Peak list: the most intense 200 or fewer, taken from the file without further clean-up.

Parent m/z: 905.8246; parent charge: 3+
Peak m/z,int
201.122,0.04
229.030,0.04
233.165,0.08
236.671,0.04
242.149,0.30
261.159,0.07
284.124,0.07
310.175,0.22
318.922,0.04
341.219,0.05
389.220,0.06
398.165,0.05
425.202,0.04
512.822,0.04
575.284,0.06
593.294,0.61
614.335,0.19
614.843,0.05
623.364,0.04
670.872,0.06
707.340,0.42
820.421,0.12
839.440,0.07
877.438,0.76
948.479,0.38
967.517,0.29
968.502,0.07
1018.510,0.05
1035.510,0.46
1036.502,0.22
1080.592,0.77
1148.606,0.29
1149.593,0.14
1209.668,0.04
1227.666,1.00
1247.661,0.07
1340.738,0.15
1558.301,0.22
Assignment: LPIGLETDQLFIQVLSAGINPADYK, 0.99
Modified residues: none | Theoretical neutral mass: 2714.4531 Da | Mass error: -0.4 ppm | Explained intensity: 85% | Cleavages seen: 15 of 24 | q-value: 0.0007 | Source protein: Enoyl reductase (ER) domain-containing protein (BJF96_g7692, A0A2J8BW76) | Position in protein: 31-55 | Order not fixed by the main ion series: L1-D8, P21-A22, Y24-K25
Fragment assignments: 201.122 -> internal LS; 233.165 -> internal LF-CO; 242.149 -> internal QL; 261.159 -> internal LF; 284.124 -> internal PAD; 310.175 -> y2; 341.219 -> internal IQV; 389.220 -> internal QLF; 398.165 -> internal NPAD; 425.202 -> y3; 575.284 -> y5-H2O; 593.294 -> y5; 707.340 -> y6; 820.421 -> y7; 839.440 -> b8; 877.438 -> y8; 948.479 -> y9; 967.517 -> b9; 1035.510 -> y10; 1080.592 -> b10; 1148.606 -> y11; 1209.668 -> b11-H2O; 1227.666 -> b11; 1247.661 -> y12; 1340.738 -> b12

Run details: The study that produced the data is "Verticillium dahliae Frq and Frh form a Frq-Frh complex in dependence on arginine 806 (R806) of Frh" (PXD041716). The analysed material came from Verticillium dahliae JR2. Recorded for this sample: strain: JR2; material: mycelium; medium: simulated xylem medium; time: 2 days; extract: GFP pull-down eluate. Digest: trypsin. Mass spectrometer used: Q Exactive HF. Fragments with a clear isotope pattern were recalculated as singly charged ions.